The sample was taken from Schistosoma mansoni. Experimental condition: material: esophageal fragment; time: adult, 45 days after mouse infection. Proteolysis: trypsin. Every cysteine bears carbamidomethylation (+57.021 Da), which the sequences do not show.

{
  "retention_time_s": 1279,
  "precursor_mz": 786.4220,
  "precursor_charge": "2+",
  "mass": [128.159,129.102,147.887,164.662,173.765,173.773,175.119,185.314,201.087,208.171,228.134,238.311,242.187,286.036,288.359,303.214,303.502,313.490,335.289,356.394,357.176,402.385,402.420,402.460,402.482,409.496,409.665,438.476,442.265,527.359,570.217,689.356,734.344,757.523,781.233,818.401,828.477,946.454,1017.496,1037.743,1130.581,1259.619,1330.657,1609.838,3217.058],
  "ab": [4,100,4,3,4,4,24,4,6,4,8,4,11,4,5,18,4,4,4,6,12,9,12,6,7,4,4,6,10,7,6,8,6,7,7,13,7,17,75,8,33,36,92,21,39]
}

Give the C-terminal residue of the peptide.
Arginine (R).

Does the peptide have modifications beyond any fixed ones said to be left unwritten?
The answer is no.

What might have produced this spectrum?
LKAEIAQEQEEKR
Probability correct: 98%
Other possibilities: none

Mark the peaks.
  175.119 y1
  201.087 int(AE)
  242.187 b2
  303.214 y2
  442.265 b4
  689.356 y5
  818.401 y6
  946.454 y7
  1017.496 y8
  1130.581 y9
  1259.619 y10
  1330.657 y11

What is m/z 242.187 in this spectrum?
Peak at m/z 242.187, assigned b2: the first 2 residues (LK), charge 1+.

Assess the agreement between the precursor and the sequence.
The theoretical m/z is 786.4230, which gives an error of -1.3 ppm.